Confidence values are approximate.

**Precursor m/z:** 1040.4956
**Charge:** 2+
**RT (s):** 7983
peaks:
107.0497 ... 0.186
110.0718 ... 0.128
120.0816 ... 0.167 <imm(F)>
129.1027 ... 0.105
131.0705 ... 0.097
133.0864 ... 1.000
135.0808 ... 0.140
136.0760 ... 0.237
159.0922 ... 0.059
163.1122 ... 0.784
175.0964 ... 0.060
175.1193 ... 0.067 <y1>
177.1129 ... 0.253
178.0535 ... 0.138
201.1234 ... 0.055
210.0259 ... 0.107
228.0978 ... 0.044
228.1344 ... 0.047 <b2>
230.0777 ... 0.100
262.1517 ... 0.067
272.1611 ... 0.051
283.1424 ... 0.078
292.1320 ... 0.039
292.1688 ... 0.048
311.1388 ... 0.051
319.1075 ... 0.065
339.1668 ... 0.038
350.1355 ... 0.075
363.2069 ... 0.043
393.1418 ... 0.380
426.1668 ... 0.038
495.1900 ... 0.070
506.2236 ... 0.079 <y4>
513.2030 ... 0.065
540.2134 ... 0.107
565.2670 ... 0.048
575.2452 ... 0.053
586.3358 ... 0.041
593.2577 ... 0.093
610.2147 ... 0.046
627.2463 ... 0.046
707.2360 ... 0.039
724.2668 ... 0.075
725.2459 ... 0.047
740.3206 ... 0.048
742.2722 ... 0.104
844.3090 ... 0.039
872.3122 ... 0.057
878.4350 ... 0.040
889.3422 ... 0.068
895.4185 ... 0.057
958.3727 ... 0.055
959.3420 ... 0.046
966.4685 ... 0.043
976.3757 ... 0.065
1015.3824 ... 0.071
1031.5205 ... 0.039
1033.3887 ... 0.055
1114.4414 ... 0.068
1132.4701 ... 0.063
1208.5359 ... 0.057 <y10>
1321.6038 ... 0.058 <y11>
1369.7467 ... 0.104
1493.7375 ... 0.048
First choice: LNVDGFLLC[Carbamidomethyl]IDVSQGC[Carbamidomethyl]NR [probable, 90%]
Mods: carbamidomethylation on C9 and carbamidomethylation on C16
Calculated mass: 2078.9877 Da
Bond coverage: 5 of 17
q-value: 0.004
Organism: Homo sapiens
Measured neutral mass: 2078.977 Da

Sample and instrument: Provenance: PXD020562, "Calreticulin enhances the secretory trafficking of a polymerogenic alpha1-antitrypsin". The sample is from Homo sapiens. Conditions of this sample: strain: Huh7.5; material: hepatoma cells; treatment: transfected with eYFP-ATZ; extract: GFP-Trap pull-down of eYFP-ATZ. The enzyme used for digestion was trypsin. Dissociation method: HCD.